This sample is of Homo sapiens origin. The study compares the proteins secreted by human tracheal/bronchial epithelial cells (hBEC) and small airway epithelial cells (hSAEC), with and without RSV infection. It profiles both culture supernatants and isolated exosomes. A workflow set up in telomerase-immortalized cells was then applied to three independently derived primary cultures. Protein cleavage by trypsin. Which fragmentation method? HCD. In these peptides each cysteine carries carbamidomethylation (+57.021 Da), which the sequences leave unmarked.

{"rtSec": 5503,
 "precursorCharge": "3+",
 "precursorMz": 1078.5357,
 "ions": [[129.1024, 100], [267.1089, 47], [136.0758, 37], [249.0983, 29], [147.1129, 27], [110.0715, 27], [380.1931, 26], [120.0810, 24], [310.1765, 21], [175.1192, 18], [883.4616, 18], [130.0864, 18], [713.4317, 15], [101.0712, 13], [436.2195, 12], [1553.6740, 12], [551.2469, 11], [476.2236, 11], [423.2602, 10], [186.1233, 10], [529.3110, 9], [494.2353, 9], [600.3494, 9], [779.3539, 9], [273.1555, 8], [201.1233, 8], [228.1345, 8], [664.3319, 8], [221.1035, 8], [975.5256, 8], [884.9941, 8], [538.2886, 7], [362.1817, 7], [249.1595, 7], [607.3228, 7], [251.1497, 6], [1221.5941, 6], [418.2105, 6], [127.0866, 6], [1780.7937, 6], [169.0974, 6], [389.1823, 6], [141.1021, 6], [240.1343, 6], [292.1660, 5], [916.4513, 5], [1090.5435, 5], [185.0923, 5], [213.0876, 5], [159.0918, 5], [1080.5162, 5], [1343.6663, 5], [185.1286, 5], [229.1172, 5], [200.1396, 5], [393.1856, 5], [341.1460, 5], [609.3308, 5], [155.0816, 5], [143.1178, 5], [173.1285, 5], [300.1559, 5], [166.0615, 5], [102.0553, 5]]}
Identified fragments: 129.1024: y1-H2O | 136.0758: immonium Y | 147.1129: y1 | 120.0810: immonium F | 310.1765: y2 | 883.4616: y15²⁺ | 130.0864: y1-NH3 | 101.0712: immonium Q | 436.2195: b4 | 551.2469: b5 | 423.2602: y3 | 779.3539: b7 | 273.1555: b3 | 664.3319: b6 | 538.2886: y4 | 418.2105: b4-H2O | 292.1660: y2-H2O | 341.1460: PDQ internal | 609.3308: y5 | 300.1559: LAD internal
Ranked matches:
1. SGKYDLDFKSPDDPSRYISPDQLADLYK [90%]
Modified residues: none; Formula: C145H217N35O49; Source protein: Alpha-enolase (ENO1, P06733); Position in protein: 254-281; Stretches of unproven order: S1-K3, F8-D13, P14-L23